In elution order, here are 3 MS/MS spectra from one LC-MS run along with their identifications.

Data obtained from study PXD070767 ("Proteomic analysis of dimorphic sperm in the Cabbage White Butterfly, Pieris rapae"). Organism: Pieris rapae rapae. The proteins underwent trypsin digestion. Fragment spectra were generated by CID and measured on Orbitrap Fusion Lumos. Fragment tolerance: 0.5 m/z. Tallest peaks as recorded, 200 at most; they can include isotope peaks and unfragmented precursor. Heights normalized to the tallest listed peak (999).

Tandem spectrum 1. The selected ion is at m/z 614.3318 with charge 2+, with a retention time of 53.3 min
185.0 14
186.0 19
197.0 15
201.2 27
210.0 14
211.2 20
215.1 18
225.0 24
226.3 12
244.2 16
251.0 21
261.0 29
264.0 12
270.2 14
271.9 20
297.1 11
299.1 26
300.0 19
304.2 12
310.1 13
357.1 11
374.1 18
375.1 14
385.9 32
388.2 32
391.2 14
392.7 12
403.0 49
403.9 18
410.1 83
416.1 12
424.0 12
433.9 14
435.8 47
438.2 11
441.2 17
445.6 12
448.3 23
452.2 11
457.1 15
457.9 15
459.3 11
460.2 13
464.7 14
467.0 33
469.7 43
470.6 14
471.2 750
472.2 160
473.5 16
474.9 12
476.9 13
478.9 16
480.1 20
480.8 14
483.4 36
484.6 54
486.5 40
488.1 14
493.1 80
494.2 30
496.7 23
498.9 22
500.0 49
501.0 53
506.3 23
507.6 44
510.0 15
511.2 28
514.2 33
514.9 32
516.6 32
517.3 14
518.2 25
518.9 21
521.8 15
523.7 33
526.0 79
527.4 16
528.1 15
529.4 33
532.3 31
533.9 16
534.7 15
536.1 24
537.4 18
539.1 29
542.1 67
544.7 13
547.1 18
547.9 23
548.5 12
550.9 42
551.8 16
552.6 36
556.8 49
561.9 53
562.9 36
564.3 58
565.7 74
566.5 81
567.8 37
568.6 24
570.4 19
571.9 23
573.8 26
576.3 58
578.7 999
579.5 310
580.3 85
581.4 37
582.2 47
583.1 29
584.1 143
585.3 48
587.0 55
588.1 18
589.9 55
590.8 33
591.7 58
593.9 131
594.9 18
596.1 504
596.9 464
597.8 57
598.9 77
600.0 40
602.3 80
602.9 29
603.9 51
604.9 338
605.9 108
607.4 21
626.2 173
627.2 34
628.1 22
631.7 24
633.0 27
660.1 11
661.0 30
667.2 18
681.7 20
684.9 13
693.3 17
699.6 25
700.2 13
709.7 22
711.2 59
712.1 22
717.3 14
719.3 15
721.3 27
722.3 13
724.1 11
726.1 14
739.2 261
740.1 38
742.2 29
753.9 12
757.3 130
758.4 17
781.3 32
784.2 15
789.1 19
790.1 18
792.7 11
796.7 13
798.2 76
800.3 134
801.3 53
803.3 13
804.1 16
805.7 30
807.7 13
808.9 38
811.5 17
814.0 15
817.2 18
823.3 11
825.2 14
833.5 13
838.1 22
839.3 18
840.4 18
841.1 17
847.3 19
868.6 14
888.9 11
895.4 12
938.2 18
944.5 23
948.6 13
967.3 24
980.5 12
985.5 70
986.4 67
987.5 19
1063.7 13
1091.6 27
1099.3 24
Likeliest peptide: EIGQTDIPINK
Estimated confidence: very strong, 99%
Fragment assignments:
225.0,b2-H2O
261.0,y2
410.1,b4-H2O
471.2,y4
472.2,y4 isotope
493.1,y9 2+
511.2,b5-H2O
584.1,y5
585.3,y5 isotope
604.9,parent-H2O 2+
626.2,b6-H2O
739.2,b7-H2O
740.1,b7-H2O isotope
757.3,b7
758.4,b7 isotope
800.3,y7
801.3,y7 isotope

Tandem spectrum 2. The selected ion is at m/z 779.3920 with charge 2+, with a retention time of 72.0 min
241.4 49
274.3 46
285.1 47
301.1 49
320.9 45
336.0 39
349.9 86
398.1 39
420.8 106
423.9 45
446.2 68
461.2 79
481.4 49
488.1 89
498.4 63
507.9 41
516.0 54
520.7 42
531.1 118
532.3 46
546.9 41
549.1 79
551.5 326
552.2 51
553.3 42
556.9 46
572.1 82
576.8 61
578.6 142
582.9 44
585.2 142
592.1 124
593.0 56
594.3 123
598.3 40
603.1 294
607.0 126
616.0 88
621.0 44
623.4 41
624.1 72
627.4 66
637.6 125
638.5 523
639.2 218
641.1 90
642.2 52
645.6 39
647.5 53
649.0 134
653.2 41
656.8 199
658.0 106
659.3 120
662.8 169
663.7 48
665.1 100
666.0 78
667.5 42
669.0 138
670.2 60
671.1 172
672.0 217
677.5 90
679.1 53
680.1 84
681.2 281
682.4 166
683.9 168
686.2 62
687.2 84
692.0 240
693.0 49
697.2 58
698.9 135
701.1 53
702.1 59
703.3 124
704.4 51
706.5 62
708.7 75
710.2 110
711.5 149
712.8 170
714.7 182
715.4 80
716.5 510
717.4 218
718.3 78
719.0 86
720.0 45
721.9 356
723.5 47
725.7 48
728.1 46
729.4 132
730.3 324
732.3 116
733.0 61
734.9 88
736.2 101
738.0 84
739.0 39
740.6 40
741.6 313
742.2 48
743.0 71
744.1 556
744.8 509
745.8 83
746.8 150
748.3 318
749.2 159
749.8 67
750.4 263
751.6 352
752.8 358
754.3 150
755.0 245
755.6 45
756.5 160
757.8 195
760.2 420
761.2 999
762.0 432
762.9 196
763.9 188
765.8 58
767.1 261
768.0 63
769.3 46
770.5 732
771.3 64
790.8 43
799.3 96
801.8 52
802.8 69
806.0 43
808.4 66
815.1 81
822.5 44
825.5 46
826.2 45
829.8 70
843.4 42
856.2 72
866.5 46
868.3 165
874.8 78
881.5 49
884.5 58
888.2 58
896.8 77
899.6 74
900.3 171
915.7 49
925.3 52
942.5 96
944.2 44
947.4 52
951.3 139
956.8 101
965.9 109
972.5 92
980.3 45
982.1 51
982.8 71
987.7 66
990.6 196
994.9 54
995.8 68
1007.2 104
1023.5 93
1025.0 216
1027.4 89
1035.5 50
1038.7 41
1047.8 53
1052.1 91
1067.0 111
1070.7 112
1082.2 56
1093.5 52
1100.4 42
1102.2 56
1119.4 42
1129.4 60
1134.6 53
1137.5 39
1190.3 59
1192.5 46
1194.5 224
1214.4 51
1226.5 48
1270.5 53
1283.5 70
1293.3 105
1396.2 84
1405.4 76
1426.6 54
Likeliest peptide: YTVAATEALSEFQK
Estimated confidence: strong, 90%
Fragment assignments:
551.5,y4
638.5,y5
751.6,y6
770.5,parent-H2O 2+
822.5,y7

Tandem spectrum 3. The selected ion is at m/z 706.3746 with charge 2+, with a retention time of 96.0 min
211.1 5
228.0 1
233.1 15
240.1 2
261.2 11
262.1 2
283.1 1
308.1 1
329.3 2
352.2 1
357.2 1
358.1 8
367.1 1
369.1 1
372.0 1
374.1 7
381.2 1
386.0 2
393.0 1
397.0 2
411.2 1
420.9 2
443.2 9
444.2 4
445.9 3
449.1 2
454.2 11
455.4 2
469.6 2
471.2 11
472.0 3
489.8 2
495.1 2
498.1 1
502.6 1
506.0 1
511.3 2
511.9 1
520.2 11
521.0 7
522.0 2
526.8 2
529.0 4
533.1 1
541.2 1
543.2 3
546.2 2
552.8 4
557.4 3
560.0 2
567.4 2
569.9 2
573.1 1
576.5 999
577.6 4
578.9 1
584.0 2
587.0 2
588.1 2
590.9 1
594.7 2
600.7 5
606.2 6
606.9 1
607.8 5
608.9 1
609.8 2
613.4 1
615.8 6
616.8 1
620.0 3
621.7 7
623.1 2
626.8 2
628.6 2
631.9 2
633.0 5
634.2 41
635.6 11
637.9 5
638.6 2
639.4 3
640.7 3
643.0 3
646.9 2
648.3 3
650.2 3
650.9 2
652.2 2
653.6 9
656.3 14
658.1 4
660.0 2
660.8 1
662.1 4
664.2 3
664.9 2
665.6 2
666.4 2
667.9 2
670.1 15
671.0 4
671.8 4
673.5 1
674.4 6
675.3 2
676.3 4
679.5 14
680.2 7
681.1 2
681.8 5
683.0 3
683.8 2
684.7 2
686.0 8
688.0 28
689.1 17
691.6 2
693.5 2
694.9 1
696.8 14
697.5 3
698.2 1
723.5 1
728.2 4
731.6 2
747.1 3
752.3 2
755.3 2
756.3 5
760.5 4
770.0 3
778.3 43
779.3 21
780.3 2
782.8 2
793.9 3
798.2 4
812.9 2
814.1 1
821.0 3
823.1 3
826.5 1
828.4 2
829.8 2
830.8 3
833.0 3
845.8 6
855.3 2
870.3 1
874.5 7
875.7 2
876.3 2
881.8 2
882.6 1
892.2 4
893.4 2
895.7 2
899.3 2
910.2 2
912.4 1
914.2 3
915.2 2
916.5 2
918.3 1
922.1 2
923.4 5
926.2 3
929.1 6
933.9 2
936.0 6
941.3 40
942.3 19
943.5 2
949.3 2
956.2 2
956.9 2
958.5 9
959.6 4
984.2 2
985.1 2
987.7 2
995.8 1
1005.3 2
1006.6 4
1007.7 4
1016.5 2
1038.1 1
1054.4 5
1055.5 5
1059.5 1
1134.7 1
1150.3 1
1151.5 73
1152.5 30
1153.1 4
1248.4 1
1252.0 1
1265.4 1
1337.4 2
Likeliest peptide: FLPIYPNIFC(cam)K
Estimated confidence: strong, 90%
Fragment assignments:
576.5,y9 2+
634.2,b5
778.3,y6
779.3,y6 isotope
941.3,y7
942.3,y7 isotope
1151.5,y9
1152.5,y9 isotope